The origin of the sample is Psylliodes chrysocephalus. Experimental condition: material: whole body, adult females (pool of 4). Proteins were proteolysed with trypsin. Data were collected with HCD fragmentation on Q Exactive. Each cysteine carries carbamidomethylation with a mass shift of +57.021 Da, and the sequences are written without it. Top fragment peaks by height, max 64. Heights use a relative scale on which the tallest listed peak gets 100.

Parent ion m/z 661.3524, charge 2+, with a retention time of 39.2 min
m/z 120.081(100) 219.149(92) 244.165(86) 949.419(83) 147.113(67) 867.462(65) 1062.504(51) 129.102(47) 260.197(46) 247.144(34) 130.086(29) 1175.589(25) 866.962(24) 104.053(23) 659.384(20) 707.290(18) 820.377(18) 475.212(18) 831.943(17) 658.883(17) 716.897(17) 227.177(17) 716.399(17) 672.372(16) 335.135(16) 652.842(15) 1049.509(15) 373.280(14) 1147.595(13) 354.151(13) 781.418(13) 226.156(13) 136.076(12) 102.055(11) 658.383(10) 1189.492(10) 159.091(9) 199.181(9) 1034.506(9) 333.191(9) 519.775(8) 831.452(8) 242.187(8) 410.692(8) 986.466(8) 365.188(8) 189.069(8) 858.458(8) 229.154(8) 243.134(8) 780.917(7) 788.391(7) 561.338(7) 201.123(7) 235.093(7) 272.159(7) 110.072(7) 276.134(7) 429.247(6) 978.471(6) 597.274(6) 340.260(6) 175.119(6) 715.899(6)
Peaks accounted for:
m/z 147.113: y1 +K
m/z 260.197: y2 +L
m/z 373.280: y3 +I
m/z 707.290: b5
m/z 354.151: b5^2+
m/z 820.377: b6 +I
m/z 410.692: b6^2+
m/z 949.419: b7 +E
m/z 475.212: b7^2+
m/z 1062.504: b8 +I
m/z 1175.589: b9 +L
m/z 129.102: y1-H2O
m/z 130.086: y1-NH3
m/z 242.187: y2-H2O
m/z 1034.506: a8
m/z 1147.595: a9
m/z 652.842: prec-NH3^2+
m/z 199.181: int. IL-CO
m/z 227.177: int. IL
m/z 243.134: int. IE
m/z 102.055: Imm-E
m/z 120.081: Imm-F
ID: RNEFCIEILK
Est. probability: 99%
Mods: only the fixed ones
Elemental formula: C58H96N16O17S
Calculated mass: 1320.6860 Da
Intensity explained: 48%
Bonds covered: 5 of 9
Protein match: C-type lectin domain-containing protein (PSYICH_LOCUS13217, A0A9P0D2A9)
Position in protein: 262-271
Taxon: Psylliodes chrysocephalus
Measured neutral mass: 1320.690 Da
Stretches of unproven order: R1-C5